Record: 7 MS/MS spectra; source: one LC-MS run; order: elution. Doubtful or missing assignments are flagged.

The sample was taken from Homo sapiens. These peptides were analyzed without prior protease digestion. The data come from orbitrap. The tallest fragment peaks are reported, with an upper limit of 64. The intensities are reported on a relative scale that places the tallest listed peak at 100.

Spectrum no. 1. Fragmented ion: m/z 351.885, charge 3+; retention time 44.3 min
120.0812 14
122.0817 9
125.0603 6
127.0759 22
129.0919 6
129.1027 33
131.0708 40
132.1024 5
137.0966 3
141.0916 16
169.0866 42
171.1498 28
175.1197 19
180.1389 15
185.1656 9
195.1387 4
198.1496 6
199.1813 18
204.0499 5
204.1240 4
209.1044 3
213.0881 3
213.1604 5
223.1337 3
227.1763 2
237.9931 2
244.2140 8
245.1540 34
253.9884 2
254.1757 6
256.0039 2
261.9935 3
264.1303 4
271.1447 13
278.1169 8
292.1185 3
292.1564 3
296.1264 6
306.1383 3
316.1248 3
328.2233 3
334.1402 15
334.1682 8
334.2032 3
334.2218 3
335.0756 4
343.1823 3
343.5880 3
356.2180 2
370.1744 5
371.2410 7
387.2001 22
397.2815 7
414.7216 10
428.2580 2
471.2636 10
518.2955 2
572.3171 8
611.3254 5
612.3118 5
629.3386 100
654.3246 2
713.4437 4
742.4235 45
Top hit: VVLIGGKPDR, probability 0.98
Modified residues: none; Protein: Heterogeneous nuclear ribonucleoprotein K (HNRNPK, P61978); Position in protein: 192-201
Assigned peaks:
120.0812 14 unassigned
122.0817 9 unassigned
125.0603 6 unassigned
127.0759 22 unassigned
129.0919 6 unassigned
129.1027 33 unassigned
131.0708 40 unassigned
132.1024 5 unassigned
137.0966 3 unassigned
141.0916 16 unassigned
169.0866 42 unassigned
171.1498 28 a2
175.1197 19 y1
180.1389 15 unassigned
185.1656 9 unassigned
195.1387 4 unassigned
198.1496 6 unassigned
199.1813 18 unassigned
204.0499 5 unassigned
204.1240 4 unassigned
209.1044 3 unassigned
213.0881 3 unassigned
213.1604 5 unassigned
223.1337 3 unassigned
227.1763 2 unassigned
237.9931 2 unassigned
244.2140 8 unassigned
245.1540 34 unassigned
253.9884 2 unassigned
254.1757 6 unassigned
256.0039 2 unassigned
261.9935 3 unassigned
264.1303 4 unassigned
271.1447 13 unassigned
278.1169 8 unassigned
292.1185 3 unassigned
292.1564 3 unassigned
296.1264 6 unassigned
306.1383 3 unassigned
316.1248 3 unassigned
328.2233 3 unassigned
334.1402 15 unassigned
334.1682 8 unassigned
334.2032 3 unassigned
334.2218 3 unassigned
335.0756 4 unassigned
343.1823 3 unassigned
343.5880 3 unassigned
356.2180 2 unassigned
370.1744 5 y3-NH3
371.2410 7 unassigned
387.2001 22 y3
397.2815 7 unassigned
414.7216 10 unassigned
428.2580 2 y8²⁺
471.2636 10 unassigned
518.2955 2 unassigned
572.3171 8 y5
611.3254 5 y6-H2O
612.3118 5 y6-NH3
629.3386 100 y6
654.3246 2 unassigned
713.4437 4 unassigned
742.4235 45 y7

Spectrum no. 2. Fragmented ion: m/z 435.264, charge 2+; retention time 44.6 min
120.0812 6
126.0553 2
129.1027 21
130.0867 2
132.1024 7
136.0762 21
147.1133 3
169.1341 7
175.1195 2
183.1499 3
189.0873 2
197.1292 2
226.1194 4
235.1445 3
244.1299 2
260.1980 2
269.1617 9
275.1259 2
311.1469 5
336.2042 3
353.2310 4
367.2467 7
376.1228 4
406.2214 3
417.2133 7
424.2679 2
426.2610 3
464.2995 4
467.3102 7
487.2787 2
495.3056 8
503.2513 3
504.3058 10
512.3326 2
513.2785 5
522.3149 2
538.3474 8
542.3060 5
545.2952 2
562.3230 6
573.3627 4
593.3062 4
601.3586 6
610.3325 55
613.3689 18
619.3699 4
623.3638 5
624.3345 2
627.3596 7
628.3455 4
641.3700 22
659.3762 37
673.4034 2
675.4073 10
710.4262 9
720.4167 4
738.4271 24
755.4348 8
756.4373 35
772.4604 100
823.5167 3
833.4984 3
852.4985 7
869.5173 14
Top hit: PVRAADKL, probability 0.95
Modified residues: none; Protein: SNW domain-containing protein 1 (SNW1, Q13573); Position in protein: 164-171
Assigned peaks:
120.0812 6 unassigned
126.0553 2 unassigned
129.1027 21 unassigned
130.0867 2 unassigned
132.1024 7 y1
136.0762 21 unassigned
147.1133 3 unassigned
169.1341 7 a2
175.1195 2 unassigned
183.1499 3 unassigned
189.0873 2 unassigned
197.1292 2 b2
226.1194 4 unassigned
235.1445 3 unassigned
244.1299 2 unassigned
260.1980 2 y2
269.1617 9 unassigned
275.1259 2 unassigned
311.1469 5 unassigned
336.2042 3 b3-NH3
353.2310 4 b3
367.2467 7 unassigned
376.1228 4 unassigned
406.2214 3 unassigned
417.2133 7 unassigned
424.2679 2 b4
426.2610 3 p-H2O²⁺
464.2995 4 unassigned
467.3102 7 a5
487.2787 2 unassigned
495.3056 8 b5
503.2513 3 unassigned
504.3058 10 unassigned
512.3326 2 unassigned
513.2785 5 unassigned
522.3149 2 unassigned
538.3474 8 unassigned
542.3060 5 unassigned
545.2952 2 unassigned
562.3230 6 unassigned
573.3627 4 unassigned
593.3062 4 b6-NH3
601.3586 6 unassigned
610.3325 55 b6
613.3689 18 unassigned
619.3699 4 unassigned
623.3638 5 unassigned
624.3345 2 unassigned
627.3596 7 unassigned
628.3455 4 unassigned
641.3700 22 unassigned
659.3762 37 unassigned
673.4034 2 y6
675.4073 10 unassigned
710.4262 9 unassigned
720.4167 4 b7-H2O
738.4271 24 b7
755.4348 8 unassigned
756.4373 35 unassigned
772.4604 100 unassigned
823.5167 3 unassigned
833.4984 3 unassigned
852.4985 7 unassigned
869.5173 14 p

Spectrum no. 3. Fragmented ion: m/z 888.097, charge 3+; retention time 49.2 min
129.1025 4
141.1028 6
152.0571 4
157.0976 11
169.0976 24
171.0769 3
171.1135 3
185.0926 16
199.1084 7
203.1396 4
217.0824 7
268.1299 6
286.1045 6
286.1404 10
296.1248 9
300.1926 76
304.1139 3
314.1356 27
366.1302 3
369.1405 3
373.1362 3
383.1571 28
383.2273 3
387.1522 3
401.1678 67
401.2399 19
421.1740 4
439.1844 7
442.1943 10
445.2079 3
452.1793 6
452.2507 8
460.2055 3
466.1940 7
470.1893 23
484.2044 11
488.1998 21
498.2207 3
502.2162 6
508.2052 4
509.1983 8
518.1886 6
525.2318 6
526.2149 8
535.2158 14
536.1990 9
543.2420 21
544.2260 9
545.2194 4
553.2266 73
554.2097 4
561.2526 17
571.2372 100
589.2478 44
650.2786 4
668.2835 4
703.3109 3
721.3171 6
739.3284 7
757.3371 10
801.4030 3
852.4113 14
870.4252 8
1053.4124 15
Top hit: not identified

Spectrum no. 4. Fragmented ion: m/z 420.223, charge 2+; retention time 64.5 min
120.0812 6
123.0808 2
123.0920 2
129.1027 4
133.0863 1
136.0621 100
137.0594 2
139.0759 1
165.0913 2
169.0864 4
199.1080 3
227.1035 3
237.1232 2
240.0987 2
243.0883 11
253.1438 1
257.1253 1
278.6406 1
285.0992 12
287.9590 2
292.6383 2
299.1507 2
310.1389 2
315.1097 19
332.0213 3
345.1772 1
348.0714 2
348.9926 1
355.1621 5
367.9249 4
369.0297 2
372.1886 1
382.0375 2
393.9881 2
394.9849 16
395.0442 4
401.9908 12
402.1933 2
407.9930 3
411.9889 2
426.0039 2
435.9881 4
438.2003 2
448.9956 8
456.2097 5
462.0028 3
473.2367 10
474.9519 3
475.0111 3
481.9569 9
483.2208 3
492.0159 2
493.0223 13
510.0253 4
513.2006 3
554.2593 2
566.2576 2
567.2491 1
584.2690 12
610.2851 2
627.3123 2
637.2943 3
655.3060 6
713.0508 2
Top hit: none found

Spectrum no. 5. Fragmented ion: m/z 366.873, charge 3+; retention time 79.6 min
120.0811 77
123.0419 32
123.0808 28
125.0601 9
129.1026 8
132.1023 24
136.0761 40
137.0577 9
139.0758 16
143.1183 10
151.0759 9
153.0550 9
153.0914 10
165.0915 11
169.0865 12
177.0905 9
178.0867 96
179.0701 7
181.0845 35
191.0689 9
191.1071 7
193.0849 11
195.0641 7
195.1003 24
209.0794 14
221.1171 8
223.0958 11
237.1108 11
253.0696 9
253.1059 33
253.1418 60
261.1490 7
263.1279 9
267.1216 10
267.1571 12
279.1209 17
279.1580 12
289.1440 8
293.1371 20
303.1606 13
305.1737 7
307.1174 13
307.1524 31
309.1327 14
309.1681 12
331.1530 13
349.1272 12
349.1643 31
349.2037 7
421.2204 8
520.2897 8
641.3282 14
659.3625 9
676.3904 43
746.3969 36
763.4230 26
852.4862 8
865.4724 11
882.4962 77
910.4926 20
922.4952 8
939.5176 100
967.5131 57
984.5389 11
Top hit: RYTVRSFGI, probability 0.90
Modified residues: none; Protein: Large ribosomal subunit protein uL5 (RPL11, P62913); Position in protein: 54-62
Assigned peaks:
120.0811 77 imm(F)
123.0419 32 unassigned
123.0808 28 unassigned
125.0601 9 unassigned
129.1026 8 unassigned
132.1023 24 y1
136.0761 40 imm(Y)
137.0577 9 unassigned
139.0758 16 unassigned
143.1183 10 unassigned
151.0759 9 unassigned
153.0550 9 unassigned
153.0914 10 unassigned
165.0915 11 unassigned
169.0865 12 unassigned
177.0905 9 unassigned
178.0867 96 unassigned
179.0701 7 unassigned
181.0845 35 unassigned
191.0689 9 unassigned
191.1071 7 unassigned
193.0849 11 unassigned
195.0641 7 unassigned
195.1003 24 unassigned
209.0794 14 unassigned
221.1171 8 unassigned
223.0958 11 unassigned
237.1108 11 unassigned
253.0696 9 unassigned
253.1059 33 unassigned
253.1418 60 unassigned
261.1490 7 unassigned
263.1279 9 unassigned
267.1216 10 unassigned
267.1571 12 unassigned
279.1209 17 unassigned
279.1580 12 unassigned
289.1440 8 unassigned
293.1371 20 unassigned
303.1606 13 unassigned
305.1737 7 unassigned
307.1174 13 unassigned
307.1524 31 unassigned
309.1327 14 unassigned
309.1681 12 unassigned
331.1530 13 unassigned
349.1272 12 unassigned
349.1643 31 unassigned
349.2037 7 unassigned
421.2204 8 b3
520.2897 8 b4
641.3282 14 unassigned
659.3625 9 b5-NH3
676.3904 43 b5
746.3969 36 b6-NH3
763.4230 26 b6
852.4862 8 unassigned
865.4724 11 unassigned
882.4962 77 a7
910.4926 20 b7
922.4952 8 unassigned
939.5176 100 a8
967.5131 57 b8
984.5389 11 unassigned

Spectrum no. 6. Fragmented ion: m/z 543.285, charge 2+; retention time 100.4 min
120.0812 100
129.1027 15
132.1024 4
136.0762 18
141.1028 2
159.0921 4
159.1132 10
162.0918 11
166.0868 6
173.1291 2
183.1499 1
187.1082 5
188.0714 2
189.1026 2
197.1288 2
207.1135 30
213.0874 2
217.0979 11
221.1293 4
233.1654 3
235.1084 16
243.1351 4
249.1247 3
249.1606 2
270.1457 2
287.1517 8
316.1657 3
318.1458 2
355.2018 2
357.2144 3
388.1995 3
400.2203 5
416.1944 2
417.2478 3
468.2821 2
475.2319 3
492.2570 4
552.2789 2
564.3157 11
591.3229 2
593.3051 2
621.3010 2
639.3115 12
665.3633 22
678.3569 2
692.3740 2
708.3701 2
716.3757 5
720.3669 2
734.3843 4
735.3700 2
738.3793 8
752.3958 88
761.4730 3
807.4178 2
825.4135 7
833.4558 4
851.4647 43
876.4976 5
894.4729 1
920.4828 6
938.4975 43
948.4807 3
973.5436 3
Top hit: FSVSTFREL, probability 0.99
Modified residues: none; Protein: Collagen alpha-3(VI) chain (COL6A3, P12111); Position in protein: 1389-1397
Assigned peaks:
120.0812 100 imm(F)
129.1027 15 unassigned
132.1024 4 y1
136.0762 18 unassigned
141.1028 2 unassigned
159.0921 4 unassigned
159.1132 10 internal-SV-CO
162.0918 11 unassigned
166.0868 6 unassigned
173.1291 2 unassigned
183.1499 1 unassigned
187.1082 5 internal-SV
188.0714 2 unassigned
189.1026 2 unassigned
197.1288 2 unassigned
207.1135 30 a2
213.0874 2 unassigned
217.0979 11 b2-H2O
221.1293 4 internal-TF-CO
233.1654 3 unassigned
235.1084 16 b2
243.1351 4 y2-H2O
249.1247 3 internal-TF
249.1606 2 unassigned
270.1457 2 unassigned
287.1517 8 unassigned
316.1657 3 b3-H2O
318.1458 2 unassigned
355.2018 2 unassigned
357.2144 3 unassigned
388.1995 3 unassigned
400.2203 5 y3-NH3
416.1944 2 unassigned
417.2478 3 y3
468.2821 2 unassigned
475.2319 3 unassigned
492.2570 4 internal-STFR
552.2789 2 unassigned
564.3157 11 y4
591.3229 2 unassigned
593.3051 2 unassigned
621.3010 2 unassigned
639.3115 12 unassigned
665.3633 22 y5
678.3569 2 unassigned
692.3740 2 unassigned
708.3701 2 unassigned
716.3757 5 unassigned
720.3669 2 unassigned
734.3843 4 y6-H2O
735.3700 2 y6-NH3
738.3793 8 unassigned
752.3958 88 y6
761.4730 3 unassigned
807.4178 2 b7-H2O
825.4135 7 unassigned
833.4558 4 y7-H2O
851.4647 43 y7
876.4976 5 unassigned
894.4729 1 unassigned
920.4828 6 y8-H2O
938.4975 43 y8
948.4807 3 unassigned
973.5436 3 unassigned

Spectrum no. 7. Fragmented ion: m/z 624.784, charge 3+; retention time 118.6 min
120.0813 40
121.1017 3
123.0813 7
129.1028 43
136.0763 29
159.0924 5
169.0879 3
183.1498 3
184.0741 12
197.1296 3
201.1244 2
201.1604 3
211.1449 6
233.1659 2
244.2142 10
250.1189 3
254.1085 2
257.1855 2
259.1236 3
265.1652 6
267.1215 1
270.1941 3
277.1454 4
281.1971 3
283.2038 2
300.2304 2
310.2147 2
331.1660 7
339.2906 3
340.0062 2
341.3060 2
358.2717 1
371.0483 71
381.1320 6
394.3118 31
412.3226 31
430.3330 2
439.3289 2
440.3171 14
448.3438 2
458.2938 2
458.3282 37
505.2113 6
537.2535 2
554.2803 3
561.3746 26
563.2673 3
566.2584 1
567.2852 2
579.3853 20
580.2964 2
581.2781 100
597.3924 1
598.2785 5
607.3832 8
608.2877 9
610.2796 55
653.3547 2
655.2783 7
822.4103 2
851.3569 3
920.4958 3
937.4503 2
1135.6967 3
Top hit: unassigned